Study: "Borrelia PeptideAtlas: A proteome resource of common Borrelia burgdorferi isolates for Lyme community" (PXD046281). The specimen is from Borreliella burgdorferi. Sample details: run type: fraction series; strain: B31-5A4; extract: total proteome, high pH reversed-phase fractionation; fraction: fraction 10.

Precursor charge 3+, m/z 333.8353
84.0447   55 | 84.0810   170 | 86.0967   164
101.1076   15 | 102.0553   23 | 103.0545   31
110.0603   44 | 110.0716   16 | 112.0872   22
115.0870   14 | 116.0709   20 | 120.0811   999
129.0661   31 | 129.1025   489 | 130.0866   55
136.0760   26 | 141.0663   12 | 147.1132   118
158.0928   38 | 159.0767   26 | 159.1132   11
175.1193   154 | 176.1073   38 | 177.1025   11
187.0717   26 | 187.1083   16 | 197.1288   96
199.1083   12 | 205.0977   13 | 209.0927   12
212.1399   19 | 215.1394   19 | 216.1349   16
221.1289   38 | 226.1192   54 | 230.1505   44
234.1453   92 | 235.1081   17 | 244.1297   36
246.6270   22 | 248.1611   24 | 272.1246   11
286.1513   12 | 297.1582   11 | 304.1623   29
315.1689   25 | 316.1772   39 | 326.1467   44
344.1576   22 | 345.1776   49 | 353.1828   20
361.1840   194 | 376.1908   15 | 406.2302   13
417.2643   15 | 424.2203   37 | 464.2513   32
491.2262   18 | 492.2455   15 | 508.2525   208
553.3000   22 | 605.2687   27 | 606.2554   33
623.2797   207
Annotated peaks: [(175.1193, "y1"), (304.1623, "y2"), (361.1840, "y3"), (508.2525, "y4"), (623.2797, "y5"), (376.1908, "y6^2"), (492.2455, "b4"), (246.6270, "b4^2"), (158.0928, "y1-NH3"), (286.1513, "y2-H2O"), (344.1576, "y3-NH3"), (491.2262, "y4-NH3"), (605.2687, "y5-H2O"), (606.2554, "y5-NH3"), (221.1289, "a2"), (464.2513, "a4"), (159.0767, "int(GE-CO)"), (177.1025, "int(FG-CO)"), (187.0717, "int(GE)"), (205.0977, "int(FG)"), (212.1399, "int(TK-H2O)"), (216.1349, "int(KN(+0.98)-CO)"), (230.1505, "int(TK)"), (244.1297, "int(KN(+0.98))"), (345.1776, "int(TKN(+0.98))"), (84.0447, "immonium E-H2O"), (84.0810, "immonium K-NH3"), (101.1076, "immonium K"), (102.0553, "immonium E"), (112.0872, "immonium R-NH3"), (120.0811, "immonium F")]
Plausible peptides:
1. FTKN(+0.98)FGER: 0.99
PTMs: deamidation on N4 | Error: +1.9 ppm | Stretches of unproven order: F1-T2